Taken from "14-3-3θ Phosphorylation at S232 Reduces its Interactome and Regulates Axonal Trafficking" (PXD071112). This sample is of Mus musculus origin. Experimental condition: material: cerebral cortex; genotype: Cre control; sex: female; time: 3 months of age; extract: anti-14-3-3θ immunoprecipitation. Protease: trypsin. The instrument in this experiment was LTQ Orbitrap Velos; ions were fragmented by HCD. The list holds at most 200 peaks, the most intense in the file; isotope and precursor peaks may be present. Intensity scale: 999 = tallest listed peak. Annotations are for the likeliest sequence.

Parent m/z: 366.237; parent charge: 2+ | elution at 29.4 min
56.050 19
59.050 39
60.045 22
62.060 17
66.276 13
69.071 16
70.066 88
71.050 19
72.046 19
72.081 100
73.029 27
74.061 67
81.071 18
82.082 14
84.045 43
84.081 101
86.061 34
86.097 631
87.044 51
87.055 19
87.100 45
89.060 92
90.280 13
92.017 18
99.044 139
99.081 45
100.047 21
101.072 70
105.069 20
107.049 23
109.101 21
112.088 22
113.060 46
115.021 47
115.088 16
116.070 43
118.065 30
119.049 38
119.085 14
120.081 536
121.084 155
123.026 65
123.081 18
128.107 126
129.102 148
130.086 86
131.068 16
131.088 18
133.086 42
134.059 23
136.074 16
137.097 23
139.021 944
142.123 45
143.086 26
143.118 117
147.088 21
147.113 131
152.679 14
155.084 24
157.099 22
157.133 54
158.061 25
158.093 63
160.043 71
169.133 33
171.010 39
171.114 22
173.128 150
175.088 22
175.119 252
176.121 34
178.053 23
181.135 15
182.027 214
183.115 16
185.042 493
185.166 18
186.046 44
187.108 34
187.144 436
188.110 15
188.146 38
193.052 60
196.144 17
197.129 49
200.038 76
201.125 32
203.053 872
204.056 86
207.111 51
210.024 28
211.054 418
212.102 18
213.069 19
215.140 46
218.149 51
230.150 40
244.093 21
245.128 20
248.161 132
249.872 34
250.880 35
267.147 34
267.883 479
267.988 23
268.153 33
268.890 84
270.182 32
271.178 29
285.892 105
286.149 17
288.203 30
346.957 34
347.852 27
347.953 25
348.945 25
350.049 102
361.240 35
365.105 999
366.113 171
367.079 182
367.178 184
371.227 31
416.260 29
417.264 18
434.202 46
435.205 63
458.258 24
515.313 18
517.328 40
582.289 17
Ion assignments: -
Likeliest peptide: unassigned
Observed mass: 730.459 Da